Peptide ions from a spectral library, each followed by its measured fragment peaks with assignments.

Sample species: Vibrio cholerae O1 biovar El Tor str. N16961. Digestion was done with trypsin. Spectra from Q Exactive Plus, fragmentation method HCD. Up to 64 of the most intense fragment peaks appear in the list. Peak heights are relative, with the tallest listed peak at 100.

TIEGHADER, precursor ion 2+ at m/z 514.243
(101.071,6)
(102.055,4) "E immonium"
(110.071,41) "H immonium"
(129.102,17)
(130.086,8)
(136.075,7)
(142.122,3)
(143.117,4)
(147.112,11)
(156.076,2)
(167.092,3) "internal GH-CO"
(169.133,2)
(175.118,13) "y1"
(187.143,100) "a2"
(195.087,7) "internal GH"
(215.138,21) "b2"
(242.185,2)
(243.133,2) "internal IE"
(252.109,4)
(260.196,8)
(266.160,2)
(284.171,3)
(304.160,55) "y2"
(306.118,3) "internal EGH-H2O"
(310.113,3)
(314.144,8) "y5^2"
(324.129,5) "internal EGH"
(339.138,2)
(342.655,8) "y6^2"
(351.139,2)
(371.228,3)
(375.180,4)
(381.151,4) "internal GHAD"
(384.187,5)
(398.171,13) "y7-H2O^2"
(407.176,12) "y7^2"
(419.187,5) "y3"
(426.730,3)
(440.728,3)
(456.254,3)
(463.718,5) "y8^2"
(467.223,3)
(490.224,14) "y4"
(492.181,2)
(492.225,2)
(504.775,4)
(510.195,4)
(527.257,2)
(538.260,3) "b5"
(627.282,10) "y5"
(630.309,3)
(638.326,4)
(684.303,39) "y6"
(717.447,2)
(724.320,10) "b7"
(743.391,2)
(749.353,10)
(767.364,5)
(795.334,12) "y7-H2O"
(813.345,82) "y7"
(832.475,3)
(880.450,4)
(889.495,9)
(926.431,2) "y8"
How sure: confident

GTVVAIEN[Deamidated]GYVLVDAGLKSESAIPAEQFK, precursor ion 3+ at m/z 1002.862
(120.080,7) "F immonium"
(129.102,13) "y1-H2O"
(136.075,11) "Y immonium"
(147.112,5) "y1"
(171.112,4) "internal VA"
(171.148,8) "internal VV-CO"
(199.143,6) "internal VV"
(201.123,6) "internal TV"
(229.117,6)
(240.133,62) "b3-H2O"
(258.143,32) "b3"
(270.179,4) "internal VVA"
(294.180,8) "y2"
(311.170,16)
(329.180,17)
(329.217,11) "a4"
(357.211,15) "b4"
(383.228,5)
(400.254,7) "a5"
(410.236,20) "b5-H2O"
(422.237,7) "y3"
(424.251,11)
(426.195,9) "internal PAEQ"
(428.248,26) "b5"
(435.185,5) "internal N[Deamidated]GYV"
(442.265,5)
(513.336,5) "a6"
(523.321,10) "b6-H2O"
(541.334,6) "b6"
(551.279,4) "y4"
(573.265,4) "internal PAEQF"
(677.315,7)
(719.368,100) "y6"
(748.347,9)
(786.401,6)
(788.418,4) "y15^2"
(832.450,8) "y7"
(833.438,4)
(927.455,15)
(928.446,10)
(952.006,7) "y18^2"
(972.488,7)
(990.521,8) "y9"
(1004.514,5)
(1071.553,4)
(1111.575,8) "y21^2"
(1112.085,12) "y21^2 M+1"
(1119.552,5) "y10"
(1169.103,10) "y22^2"
(1206.586,13) "y11"
(1225.118,8)
(1225.595,5)
(1233.625,22) "y23^2"
(1290.172,14)
(1325.686,17) "y25^2"
(1334.694,9) "y12"
(1335.671,6)
(1375.703,6)
(1504.793,12) "y14"
(1575.828,8) "y15"
(1576.801,5)
(1690.858,10) "y16"
(1747.838,5)
(1903.957,6)
How sure: probable